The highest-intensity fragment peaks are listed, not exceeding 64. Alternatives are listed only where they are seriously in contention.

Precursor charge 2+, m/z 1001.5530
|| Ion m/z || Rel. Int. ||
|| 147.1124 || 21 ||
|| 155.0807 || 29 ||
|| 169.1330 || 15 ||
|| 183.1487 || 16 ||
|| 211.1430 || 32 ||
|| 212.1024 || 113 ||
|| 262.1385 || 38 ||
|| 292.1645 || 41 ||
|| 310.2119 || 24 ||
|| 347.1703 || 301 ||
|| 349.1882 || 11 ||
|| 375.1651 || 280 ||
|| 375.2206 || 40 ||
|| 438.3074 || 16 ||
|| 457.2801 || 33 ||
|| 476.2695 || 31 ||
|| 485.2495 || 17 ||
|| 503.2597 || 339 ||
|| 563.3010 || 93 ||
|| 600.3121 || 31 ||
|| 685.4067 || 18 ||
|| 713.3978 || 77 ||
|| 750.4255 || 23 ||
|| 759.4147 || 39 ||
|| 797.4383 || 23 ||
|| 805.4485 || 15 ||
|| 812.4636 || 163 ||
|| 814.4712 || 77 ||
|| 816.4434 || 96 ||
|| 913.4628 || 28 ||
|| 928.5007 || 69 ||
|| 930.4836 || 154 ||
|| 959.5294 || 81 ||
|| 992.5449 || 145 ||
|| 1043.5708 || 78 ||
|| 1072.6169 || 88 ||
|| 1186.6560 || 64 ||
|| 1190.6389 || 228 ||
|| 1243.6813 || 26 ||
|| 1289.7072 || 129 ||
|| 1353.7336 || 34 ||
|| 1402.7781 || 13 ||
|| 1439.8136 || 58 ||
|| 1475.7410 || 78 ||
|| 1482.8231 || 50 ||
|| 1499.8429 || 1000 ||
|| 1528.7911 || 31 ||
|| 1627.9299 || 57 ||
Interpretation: PGGYKPIVFINGPVSTLDK
Confidence in the match: firm
Monoisotopic mass: 2001.0935 Da
Error: -1.0 ppm
Intensity explained: 93%
Cleavages seen: 16 of 18
Neutral mass: 2001.091 Da
Residues the ladder does not order: P1-G2, P13-V14
Fragment annotation: 147.11: y1 | 262.14: y2 | 375.22: y3 | 476.27: y4 | 563.30: y5 | 816.44: y8 | 930.48: y9 | 1043.57: y10 | 1190.64: y11 | 1289.71: y12 | 1402.78: y13 | 1499.84: y14 | 750.43: y14^2 | 1627.93: y15 | 814.47: y15^2 | 155.08: b2 | 212.10: b3 | 375.17: b4 | 503.26: b5 | 600.31: b6 | 713.40: b7 | 812.46: b8 | 959.53: b9 | 1072.62: b10 | 1186.66: b11 | 1243.68: b12 | 928.50: b18^2 | 913.46: y9-NH3 | 1482.82: y14-NH3 | 485.25: b5-H2O | 347.17: a4 | 992.54: prec-H2O^2 | 183.15: internal-PI-CO | 211.14: internal-PI | 292.16: internal-YK | 310.21: internal-PIV | 349.19: internal-GYK | 438.31: internal-KPIV | 457.28: internal-PIVF

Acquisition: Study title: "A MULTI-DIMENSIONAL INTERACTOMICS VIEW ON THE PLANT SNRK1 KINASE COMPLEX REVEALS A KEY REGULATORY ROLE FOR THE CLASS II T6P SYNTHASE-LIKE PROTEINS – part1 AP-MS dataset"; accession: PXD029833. The sample was sourced from Arabidopsis thaliana. The proteins underwent trypsin digestion.